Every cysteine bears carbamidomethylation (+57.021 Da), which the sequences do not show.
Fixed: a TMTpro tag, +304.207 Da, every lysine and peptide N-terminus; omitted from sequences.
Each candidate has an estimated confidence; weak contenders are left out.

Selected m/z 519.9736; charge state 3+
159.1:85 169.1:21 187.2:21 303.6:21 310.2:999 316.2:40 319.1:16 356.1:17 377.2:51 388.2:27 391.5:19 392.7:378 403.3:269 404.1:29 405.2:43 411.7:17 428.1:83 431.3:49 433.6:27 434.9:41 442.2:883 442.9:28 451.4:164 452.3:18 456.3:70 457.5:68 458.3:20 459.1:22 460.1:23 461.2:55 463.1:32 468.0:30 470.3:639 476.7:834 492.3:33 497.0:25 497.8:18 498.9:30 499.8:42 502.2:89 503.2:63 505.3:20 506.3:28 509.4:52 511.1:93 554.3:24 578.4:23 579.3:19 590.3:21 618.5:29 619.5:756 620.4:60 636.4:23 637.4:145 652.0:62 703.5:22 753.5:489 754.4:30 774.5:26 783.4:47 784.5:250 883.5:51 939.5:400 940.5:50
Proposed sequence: GFPFWPAK, firm
Modifications: only the fixed ones | Cleavages seen: 5 of 7 | Source protein: MYND-type zinc finger-containing chromatin reader ZMYND8 (ZMYND8, Q9ULU4) | Position in protein: 287-294 | Order not shown by the fragments: G1-F2, P6-A7
Fragment assignments: W immonium (159.1), y3 2+ (310.2), y4 2+ (403.3), y1 (451.4), y1 iso1 (452.3), b5 2+ (470.3), y5 2+ (476.7), b2 (509.4), b7 2+ (554.3), a3 (578.4), y3 (619.5), y3 iso1 (620.4), b4 (753.5), b4 iso1 (754.4), b5 (939.5), b5 iso1 (940.5)

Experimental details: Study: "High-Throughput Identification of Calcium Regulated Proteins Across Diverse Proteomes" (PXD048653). Sample from Homo sapiens. Sample conditions: strain: HEK293T; material: cell lysate, soluble fraction after heating; treatment: thermal gradient 42-62 °C (PISA); fraction: 2. The protein sample was treated with trypsin for digestion. Instrument: Orbitrap Eclipse; fragmentation: CID. Fragment m/z values are accurate only to about 0.5.